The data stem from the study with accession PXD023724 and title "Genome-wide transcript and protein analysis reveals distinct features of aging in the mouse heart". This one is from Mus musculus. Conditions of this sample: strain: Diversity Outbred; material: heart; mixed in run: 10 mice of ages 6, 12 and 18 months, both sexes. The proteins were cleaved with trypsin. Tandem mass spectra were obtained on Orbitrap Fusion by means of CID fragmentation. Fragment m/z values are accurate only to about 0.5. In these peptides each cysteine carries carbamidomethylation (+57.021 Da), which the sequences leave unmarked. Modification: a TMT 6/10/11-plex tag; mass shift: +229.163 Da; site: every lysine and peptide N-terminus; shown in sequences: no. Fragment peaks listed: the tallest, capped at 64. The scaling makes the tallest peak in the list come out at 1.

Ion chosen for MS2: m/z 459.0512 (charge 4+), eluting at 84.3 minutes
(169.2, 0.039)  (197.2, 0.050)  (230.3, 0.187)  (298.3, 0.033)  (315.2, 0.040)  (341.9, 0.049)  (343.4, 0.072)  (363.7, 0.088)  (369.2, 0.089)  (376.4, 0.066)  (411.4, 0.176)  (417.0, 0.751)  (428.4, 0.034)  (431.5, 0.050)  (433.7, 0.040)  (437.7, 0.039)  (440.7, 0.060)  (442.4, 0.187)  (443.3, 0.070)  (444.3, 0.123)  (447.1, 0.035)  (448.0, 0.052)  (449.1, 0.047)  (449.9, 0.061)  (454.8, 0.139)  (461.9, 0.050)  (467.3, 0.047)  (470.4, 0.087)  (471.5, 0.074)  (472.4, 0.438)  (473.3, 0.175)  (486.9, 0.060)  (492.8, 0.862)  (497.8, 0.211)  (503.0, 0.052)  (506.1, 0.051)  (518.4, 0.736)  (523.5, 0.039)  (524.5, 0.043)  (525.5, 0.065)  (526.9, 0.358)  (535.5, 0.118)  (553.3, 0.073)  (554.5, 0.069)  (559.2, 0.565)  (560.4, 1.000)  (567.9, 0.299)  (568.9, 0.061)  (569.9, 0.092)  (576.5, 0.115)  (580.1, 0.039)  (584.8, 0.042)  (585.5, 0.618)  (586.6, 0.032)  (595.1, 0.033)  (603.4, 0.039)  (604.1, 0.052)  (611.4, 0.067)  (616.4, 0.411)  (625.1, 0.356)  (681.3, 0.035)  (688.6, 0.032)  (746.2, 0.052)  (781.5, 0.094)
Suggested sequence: IEIPVIGRPRPK, secure, 99%
Chemical formula: C79[13C]8H151N21[15N]2O19 | Theoretical neutral mass: 1832.1766 Da | Precursor mass error: -0.5 ppm | Matched intensity: 33% | Bonds covered: 7 of 11 | Protein match: Titin (Ttn, A2ASS6) | Neutral mass: 1832.176 Da | Residues the ladder does not order: G7-P11
Assigned peaks: 376.4 [y1]; 470.4 [y6²⁺]; 526.9 [y7²⁺]; 576.5 [y8²⁺]; 625.1 [y9²⁺]; 417.0 [y9³⁺]; 746.2 [y11²⁺]; 497.8 [y11³⁺]; 343.4 [b1]; 472.4 [b2]; 585.5 [b3]; 781.5 [b5]; 444.3 [a2]; 586.6 [b3 iso1]